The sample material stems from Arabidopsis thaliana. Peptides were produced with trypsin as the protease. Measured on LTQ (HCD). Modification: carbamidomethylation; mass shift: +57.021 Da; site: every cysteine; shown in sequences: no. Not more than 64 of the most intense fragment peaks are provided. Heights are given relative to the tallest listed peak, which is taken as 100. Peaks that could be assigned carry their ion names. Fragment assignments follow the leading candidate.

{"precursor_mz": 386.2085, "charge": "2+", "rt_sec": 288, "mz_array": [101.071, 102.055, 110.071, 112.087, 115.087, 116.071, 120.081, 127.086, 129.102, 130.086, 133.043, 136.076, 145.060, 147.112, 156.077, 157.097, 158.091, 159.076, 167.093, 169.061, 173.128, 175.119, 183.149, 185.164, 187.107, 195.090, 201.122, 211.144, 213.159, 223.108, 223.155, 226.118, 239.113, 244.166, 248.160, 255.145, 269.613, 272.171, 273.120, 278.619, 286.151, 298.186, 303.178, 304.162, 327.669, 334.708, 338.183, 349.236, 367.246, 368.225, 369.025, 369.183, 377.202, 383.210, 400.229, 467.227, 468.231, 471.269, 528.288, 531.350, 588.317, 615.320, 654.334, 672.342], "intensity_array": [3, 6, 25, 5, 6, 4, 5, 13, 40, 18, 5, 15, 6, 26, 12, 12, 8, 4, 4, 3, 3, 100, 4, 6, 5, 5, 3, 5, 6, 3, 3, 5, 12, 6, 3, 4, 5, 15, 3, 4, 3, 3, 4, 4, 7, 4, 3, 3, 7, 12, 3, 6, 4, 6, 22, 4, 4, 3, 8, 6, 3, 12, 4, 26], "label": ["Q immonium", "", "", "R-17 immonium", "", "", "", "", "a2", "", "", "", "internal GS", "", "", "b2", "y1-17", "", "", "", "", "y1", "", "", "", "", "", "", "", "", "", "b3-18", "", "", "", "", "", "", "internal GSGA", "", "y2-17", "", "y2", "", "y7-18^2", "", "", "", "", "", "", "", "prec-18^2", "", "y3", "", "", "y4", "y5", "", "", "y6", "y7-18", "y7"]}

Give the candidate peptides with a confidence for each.
VGSGAPQR (almost certain, 99%)